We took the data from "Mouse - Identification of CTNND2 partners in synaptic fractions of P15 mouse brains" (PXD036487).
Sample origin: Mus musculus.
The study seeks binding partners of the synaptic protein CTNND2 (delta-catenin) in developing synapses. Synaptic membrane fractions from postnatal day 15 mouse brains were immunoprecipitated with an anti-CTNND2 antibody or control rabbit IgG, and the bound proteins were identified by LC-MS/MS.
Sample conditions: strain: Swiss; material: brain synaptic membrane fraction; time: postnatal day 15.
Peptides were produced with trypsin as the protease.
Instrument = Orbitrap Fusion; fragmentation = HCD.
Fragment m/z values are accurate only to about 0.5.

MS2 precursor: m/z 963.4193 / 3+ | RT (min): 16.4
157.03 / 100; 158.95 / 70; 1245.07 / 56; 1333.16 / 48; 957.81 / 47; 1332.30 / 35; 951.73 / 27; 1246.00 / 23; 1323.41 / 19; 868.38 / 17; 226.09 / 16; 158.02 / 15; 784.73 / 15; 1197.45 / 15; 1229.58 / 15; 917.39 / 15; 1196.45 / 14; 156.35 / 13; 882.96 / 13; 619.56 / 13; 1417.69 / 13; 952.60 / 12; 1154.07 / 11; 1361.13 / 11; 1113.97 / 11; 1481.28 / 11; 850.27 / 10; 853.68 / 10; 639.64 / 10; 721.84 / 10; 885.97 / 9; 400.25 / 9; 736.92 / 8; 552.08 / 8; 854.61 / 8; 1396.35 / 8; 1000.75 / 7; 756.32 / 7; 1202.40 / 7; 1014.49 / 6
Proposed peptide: PQSSPSAAATASDMDKNSGSNSSSASSGSSK, probability 60%
Precursor neutral mass: 2887.236 Da
Ion assignments: 157.03 is b3++, 226.09 is b2+, 400.25 is b4+, 552.08 is y6+, 721.84 is y23+++, 957.81 is p-H2O+++, 1196.45 is y26++, 1229.58 is y14+, 1245.07 is y27++, 1332.30 is y29++, 1396.35 is y30++, 1417.69 is b15+